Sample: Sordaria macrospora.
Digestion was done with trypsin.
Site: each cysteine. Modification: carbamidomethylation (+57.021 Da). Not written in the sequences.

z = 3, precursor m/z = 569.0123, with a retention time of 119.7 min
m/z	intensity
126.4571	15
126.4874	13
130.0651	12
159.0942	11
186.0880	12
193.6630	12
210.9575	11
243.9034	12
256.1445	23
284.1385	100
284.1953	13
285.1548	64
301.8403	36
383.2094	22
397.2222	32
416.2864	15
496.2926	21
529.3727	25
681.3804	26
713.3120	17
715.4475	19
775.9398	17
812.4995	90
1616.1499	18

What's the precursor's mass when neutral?
That works out to 1704.015 Da: (m/z − 1.00728) × 3.

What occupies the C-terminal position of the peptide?
K, that is, lysine.

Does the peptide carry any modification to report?
No, there is none to report.

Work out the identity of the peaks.
159.09 [Imm-W]; 186.09 [b2]; 256.14 [internal PW-CO]; 284.14 [internal PW]; 284.20 [internal AVL]; 285.15 [b3]; 383.21 [internal PWV]; 397.22 [internal LPW]; 416.29 [y4]; 496.29 [internal VLPW]; 529.37 [y5]; 681.38 [b6]; 715.45 [y6]; 812.50 [y7]

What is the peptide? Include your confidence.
{"NAVLPWVLPWLVAVK": "very high, 99%"}

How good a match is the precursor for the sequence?
Referenced to the computed m/z of 569.0115, the error is +1.4 ppm.

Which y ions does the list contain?
y4, y5, y6 and y7.

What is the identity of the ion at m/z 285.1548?
Ion: b3. m/z: 285.1548. Corresponds to the first 3 residues (NAV), charge 1+.

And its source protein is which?
FAD-binding domain-containing protein (SMACR_02762, A0A8S8ZFP4), residues 405 to 419.